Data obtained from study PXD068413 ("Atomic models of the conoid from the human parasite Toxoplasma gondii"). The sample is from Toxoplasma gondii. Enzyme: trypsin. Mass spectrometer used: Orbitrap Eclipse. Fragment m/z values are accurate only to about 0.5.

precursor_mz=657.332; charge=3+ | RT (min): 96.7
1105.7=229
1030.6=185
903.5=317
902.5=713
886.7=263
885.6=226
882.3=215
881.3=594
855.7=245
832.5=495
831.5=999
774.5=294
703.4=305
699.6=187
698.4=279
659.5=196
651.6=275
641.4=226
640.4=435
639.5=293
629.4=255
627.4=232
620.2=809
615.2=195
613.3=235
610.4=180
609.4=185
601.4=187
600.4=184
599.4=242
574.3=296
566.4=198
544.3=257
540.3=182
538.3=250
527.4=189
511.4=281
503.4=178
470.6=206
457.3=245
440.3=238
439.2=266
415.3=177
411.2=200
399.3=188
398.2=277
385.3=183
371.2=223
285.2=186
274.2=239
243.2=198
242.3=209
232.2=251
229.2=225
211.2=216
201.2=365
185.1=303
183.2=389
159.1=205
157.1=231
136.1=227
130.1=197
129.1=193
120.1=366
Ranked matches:
1. EVDLVAALEQAGAENLDGR 99%
Modifications: none
Formula: C82H136N24O32
Calculated mass: 1968.9752 Da
Explained intensity: 36%
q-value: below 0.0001
Protein match: Transmembrane protein (TGME49_290678, S8G8H3)
Organism: Toxoplasma gondii
Order not shown by the fragments: E1-V2, D3-L4, V5-A6, L8-E9, N15-D17, G18-R19
Matched peaks:
ion	m/z
y2+	232.2
y5+	574.3
y6+	703.4
y7+	774.5
y8+	831.5
y9+	902.5
y10+	1030.6
b2+	229.2
b4+	457.3
b6+	627.4
b7+	698.4
b2-H2O+	211.2
b4-H2O+	439.2
b5-H2O+	538.3
b6-H2O+	609.4
a2+	201.2
prec-H2O+++	651.6
y8+ isotope	832.5
y9+ isotope	903.5